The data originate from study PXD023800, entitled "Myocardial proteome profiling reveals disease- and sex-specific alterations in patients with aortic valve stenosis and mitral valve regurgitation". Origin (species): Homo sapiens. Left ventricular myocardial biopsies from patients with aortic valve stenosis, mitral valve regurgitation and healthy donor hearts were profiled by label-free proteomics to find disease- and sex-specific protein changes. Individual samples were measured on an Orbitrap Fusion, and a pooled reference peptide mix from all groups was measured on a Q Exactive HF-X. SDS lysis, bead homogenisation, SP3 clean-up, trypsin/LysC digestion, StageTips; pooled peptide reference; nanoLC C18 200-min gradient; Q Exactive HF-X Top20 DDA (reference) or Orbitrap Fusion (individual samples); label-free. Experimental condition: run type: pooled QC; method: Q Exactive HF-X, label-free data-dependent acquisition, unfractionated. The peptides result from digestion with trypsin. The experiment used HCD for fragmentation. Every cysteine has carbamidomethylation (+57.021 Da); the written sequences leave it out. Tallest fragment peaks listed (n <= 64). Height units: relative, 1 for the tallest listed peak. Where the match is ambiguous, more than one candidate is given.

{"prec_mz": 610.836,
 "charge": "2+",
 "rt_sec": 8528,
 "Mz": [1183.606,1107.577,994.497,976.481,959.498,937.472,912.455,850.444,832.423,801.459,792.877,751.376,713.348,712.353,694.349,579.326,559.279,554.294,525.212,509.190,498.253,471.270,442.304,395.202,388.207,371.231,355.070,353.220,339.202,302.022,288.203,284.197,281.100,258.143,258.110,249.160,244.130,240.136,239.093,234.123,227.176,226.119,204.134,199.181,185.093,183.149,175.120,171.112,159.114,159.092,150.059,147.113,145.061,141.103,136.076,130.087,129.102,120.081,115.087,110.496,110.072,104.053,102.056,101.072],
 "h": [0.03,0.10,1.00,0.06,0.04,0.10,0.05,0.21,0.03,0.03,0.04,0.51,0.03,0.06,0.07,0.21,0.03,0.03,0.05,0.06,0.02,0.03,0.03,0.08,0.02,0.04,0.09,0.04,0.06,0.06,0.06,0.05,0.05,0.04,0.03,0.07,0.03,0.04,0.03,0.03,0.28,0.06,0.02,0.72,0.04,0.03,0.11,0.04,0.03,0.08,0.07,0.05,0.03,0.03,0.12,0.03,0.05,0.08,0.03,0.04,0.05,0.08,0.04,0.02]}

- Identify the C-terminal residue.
  Arginine, written R.

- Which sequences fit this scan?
  1) LLGSVGDALGYR (99%)

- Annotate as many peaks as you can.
  136.076 Y immonium | 145.061 internal GS | 171.112 internal LG | 175.120 y1 | 199.181 a2 | 226.119 internal GSV-H2O | 227.176 b2 | 240.136 internal LGS-H2O | 244.130 internal GSV | 258.143 internal LGS | 284.197 b3 | 353.220 b4-H2O | 371.231 b4 | 395.202 y3 | 554.294 y11 2+ | 579.326 y5 | 694.349 y6 | 751.376 y7 | 832.423 y8-H2O | 850.444 y8 | 937.472 y9 | 976.481 y10-H2O | 994.497 y10 | 1107.577 y11

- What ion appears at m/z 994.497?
  The ion at m/z 994.497 is y10, corresponding to the last 10 residues (GSVGDALGYR), charge 1+.

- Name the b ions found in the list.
  b2, b3 and b4.

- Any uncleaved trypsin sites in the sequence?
  No missed cleavages.